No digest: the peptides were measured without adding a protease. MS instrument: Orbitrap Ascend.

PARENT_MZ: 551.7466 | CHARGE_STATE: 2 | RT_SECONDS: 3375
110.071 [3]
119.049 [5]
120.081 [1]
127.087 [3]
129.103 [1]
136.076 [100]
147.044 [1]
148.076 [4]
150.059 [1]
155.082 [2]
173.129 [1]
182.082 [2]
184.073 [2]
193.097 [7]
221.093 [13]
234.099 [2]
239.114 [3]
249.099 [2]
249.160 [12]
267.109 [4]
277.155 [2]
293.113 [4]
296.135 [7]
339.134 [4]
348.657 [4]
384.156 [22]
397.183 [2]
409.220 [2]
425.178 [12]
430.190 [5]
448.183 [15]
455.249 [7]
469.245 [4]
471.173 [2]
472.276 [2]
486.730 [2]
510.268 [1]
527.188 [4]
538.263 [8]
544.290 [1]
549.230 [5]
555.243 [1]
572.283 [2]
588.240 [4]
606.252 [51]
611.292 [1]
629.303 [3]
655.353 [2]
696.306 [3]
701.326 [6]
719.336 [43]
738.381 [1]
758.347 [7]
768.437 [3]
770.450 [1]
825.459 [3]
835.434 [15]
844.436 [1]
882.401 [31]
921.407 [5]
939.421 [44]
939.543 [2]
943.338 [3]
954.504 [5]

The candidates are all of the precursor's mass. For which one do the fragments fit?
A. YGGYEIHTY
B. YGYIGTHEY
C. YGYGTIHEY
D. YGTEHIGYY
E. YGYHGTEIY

Pick B, YGYIGTHEY.

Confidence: confident
Matched peaks: 182.08 y1, 448.18 y3, 549.23 y4, 606.25 y5, 719.34 y6, 882.40 y7, 939.42 y8, 221.09 b2, 384.16 b3, 921.41 b8, 293.11 y2-H2O, 588.24 y5-H2O, 701.33 y6-H2O, 193.10 a2, 239.11 int TH, 249.10 int HE-H2O, 249.16 int YI-CO, 267.11 int HE, 277.16 int YI, 296.14 int GTH, 409.22 int IGTH, 425.18 int GTHE, 110.07 imm. H, 136.08 imm. Y